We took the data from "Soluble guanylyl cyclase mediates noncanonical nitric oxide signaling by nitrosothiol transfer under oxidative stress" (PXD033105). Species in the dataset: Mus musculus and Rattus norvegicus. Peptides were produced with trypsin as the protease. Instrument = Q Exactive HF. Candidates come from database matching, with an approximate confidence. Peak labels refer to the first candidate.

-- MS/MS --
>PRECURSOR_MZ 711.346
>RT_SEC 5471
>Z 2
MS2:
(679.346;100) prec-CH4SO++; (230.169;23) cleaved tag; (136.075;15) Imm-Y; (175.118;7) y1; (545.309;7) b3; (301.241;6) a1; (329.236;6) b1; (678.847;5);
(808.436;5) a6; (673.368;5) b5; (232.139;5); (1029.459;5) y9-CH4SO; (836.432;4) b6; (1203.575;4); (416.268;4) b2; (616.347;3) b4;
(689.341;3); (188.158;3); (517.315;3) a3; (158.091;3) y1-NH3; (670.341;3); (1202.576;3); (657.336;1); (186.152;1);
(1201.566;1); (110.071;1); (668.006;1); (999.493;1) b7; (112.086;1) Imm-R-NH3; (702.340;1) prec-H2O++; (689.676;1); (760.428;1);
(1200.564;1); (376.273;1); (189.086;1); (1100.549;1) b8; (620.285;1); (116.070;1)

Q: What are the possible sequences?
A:
#1 (tmt)-VSEAGYYTM(ox)R [0.99]